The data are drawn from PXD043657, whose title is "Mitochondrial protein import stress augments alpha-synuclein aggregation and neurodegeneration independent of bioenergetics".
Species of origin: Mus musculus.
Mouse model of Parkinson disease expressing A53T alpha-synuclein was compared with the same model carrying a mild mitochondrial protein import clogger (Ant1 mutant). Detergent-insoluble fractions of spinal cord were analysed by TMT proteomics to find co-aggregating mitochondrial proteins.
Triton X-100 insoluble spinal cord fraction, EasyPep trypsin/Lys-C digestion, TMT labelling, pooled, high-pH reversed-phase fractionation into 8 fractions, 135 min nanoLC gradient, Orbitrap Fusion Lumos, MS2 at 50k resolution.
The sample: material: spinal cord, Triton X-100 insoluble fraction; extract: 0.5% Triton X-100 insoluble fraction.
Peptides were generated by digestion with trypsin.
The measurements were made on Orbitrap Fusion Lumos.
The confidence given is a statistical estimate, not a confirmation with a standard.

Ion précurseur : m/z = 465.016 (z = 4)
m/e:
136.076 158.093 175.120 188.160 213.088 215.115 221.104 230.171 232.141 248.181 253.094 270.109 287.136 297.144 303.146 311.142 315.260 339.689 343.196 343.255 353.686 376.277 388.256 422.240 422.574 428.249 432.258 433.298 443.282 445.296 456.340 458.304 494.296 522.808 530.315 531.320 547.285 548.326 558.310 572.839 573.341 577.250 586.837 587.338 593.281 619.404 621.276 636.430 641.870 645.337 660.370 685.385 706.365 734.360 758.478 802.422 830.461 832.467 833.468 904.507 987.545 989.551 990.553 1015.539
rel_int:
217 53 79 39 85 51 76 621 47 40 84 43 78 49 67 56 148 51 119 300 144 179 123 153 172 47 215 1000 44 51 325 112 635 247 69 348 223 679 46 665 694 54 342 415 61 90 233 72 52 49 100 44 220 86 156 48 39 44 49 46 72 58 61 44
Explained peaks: y1 at 376.277; y2 at 433.298; y3 at 548.326; y4 at 685.385; y4²⁺ at 343.196; b1 at 343.255; b2 at 456.340; b3 at 619.404; b4²⁺ at 388.256; b6²⁺ at 494.296; b7²⁺ at 522.808; b8²⁺ at 586.837; y3-H2O at 530.315; b4-NH3 at 758.478; a1 at 315.260; internal-PD at 213.088; internal-HD at 253.094; internal-PDG at 270.109; Y immonium at 136.076; whole tag at 230.171; b8²⁺ isotope at 587.338
Putative peptide: [TMT6plex]-ILYRPDGQHDGK[TMT6plex] (almost certain, 99%)
Modified residues: a TMT 6/10/11-plex tag on the N-terminus and a TMT 6/10/11-plex tag on K12
Matched intensity: 54%
Bonds covered: 10 of 11
Taxon: Mus musculus
Precursor neutral mass: 1856.035 Da